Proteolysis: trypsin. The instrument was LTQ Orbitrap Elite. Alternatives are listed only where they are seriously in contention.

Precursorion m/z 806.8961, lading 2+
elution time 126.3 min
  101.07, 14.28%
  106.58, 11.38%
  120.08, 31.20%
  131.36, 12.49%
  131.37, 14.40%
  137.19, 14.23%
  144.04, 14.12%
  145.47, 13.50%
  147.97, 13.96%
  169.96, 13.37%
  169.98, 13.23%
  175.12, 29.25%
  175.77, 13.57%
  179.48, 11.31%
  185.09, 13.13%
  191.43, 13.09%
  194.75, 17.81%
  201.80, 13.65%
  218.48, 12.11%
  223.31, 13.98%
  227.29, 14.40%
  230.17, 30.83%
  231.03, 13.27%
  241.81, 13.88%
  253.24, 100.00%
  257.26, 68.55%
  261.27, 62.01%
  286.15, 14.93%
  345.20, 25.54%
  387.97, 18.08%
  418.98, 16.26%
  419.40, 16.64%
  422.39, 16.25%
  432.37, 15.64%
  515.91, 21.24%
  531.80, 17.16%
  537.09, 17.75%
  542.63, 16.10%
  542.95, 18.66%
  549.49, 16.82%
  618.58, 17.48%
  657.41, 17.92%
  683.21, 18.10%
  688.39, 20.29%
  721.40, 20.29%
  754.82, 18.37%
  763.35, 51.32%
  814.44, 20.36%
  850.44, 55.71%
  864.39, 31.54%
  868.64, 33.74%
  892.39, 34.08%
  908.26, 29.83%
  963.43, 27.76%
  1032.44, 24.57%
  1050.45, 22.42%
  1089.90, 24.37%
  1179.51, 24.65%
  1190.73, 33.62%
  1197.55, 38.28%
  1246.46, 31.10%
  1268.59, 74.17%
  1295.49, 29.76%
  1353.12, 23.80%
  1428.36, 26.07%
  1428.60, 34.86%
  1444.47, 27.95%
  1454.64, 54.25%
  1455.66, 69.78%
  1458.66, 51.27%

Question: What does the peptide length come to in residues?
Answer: Length: 12 residues.

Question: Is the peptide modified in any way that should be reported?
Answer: Yes. Present: a TMT 6/10/11-plex tag on the N-terminus.

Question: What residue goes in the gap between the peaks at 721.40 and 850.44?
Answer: The peaks are 129.04 apart, matching glutamate (E) with residue mass 129.04.

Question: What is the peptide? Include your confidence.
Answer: (+229.16)-DAMTDEASFLQR [99%]

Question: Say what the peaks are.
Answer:
immonium F	120.08
y1+	175.12
tag ion	230.17
y2-NH3+	286.15
b1+	345.20
y6+	721.40
b5+	763.35
y7+	850.44
a6+	864.39
b6+	892.39
b7+	963.43
b8-H2O+	1032.44
b8+	1050.45
b9-H2O+	1179.51
b9+	1197.55
y11+	1268.59

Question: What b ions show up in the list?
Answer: b1, b5, b6, b7, b8 and b9.